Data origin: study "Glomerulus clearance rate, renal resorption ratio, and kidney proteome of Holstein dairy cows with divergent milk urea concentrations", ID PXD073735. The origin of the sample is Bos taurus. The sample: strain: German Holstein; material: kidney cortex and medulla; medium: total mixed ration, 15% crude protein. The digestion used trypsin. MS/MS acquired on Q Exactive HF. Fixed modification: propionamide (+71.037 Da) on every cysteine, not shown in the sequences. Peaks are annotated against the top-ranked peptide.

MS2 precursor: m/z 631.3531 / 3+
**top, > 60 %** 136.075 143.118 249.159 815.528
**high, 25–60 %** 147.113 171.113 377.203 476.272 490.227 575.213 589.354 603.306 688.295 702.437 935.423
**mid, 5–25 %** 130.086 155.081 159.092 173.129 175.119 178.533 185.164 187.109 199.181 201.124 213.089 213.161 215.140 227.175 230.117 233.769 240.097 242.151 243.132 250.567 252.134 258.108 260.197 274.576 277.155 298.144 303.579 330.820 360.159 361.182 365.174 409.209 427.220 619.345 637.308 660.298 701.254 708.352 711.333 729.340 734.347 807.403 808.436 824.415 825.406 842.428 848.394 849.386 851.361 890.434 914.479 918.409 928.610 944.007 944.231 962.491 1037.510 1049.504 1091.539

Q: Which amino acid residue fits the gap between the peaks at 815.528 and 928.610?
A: The separation is 113.082, consistent with leucine or isoleucine (L/I) at residue mass 113.084.

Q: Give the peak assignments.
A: y1 +K at 147.11 | y3 +TE at 377.20 | y4 +V at 476.27 | y5 +L at 589.35 | y6 +L at 702.44 | y7 +L at 815.53 | y8 +I at 928.61 | b2 +YI at 277.16 | b7 at 851.36 | y1-NH3 at 130.09 | a2 at 249.16 | int IPDT at 427.22 | int PDTM(+15.99)N at 575.21 | int PDTM(+15.99)NL at 688.30 | imm. Y at 136.08

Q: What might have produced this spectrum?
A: YIPDTM(+15.99)NLILLLVTEK
Est. probability: 99%

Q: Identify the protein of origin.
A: Leucine-rich PPR motif-containing protein, mitochondrial (LRPPRC, A0AAA9SR44), residues 335 to 350.

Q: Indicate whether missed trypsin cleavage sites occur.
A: None.

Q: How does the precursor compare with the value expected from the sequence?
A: Using the theoretical m/z of 631.3532, one obtains an error of -0.1 ppm.

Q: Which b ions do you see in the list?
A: b2 and b7.